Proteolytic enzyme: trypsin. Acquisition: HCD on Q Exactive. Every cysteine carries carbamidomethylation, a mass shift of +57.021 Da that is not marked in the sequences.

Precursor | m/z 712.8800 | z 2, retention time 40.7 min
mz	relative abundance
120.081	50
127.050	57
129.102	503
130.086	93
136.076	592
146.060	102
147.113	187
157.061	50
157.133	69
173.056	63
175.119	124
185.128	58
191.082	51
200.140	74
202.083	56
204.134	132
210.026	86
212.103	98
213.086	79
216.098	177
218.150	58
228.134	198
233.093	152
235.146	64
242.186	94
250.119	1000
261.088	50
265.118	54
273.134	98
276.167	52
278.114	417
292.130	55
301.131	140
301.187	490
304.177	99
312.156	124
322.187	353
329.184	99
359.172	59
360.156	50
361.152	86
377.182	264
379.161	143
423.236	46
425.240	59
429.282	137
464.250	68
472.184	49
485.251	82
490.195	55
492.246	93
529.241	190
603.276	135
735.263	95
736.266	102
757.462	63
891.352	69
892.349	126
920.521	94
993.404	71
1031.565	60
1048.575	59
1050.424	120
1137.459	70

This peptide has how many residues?
It contains 12 residues.

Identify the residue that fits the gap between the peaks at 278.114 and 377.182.
Between the peaks lies a gap of 99.068, matching valine (V), for which the residue mass is 99.068.

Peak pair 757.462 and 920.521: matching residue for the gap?
They sit 163.059 apart, and that matches tyrosine (Y) (residue mass 163.063).

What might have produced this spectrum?
NYVQYTNLKPGK - 0.99

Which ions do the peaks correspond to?
250.119 (a2); 136.076 (Y immonium); 129.102 (y1-H2O); 301.187 (y3); 278.114 (b2); 377.182 (b3); 228.134 (int VQ); 147.113 (y1); 216.098 (int TN); 379.161 (int YTN); 429.282 (y4); 204.134 (y2); 329.184 (int TNL); 242.186 (int LK); 920.521 (y8); 130.086 (y1-NH3); 492.246 (int VQYT); 361.152 (int YTN-H2O); 200.140 (int VQ-CO); 757.462 (y7); 1048.575 (y9); 359.172 (b3-H2O); 292.130 (int QY); 265.118 (int YT); 360.156 (b3-NH3); 261.088 (b2-NH3)

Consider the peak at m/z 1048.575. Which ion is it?
The peak at m/z 1048.575 is assigned to y9, which represents the last 9 residues (QYTNLKPGK), charge 1+.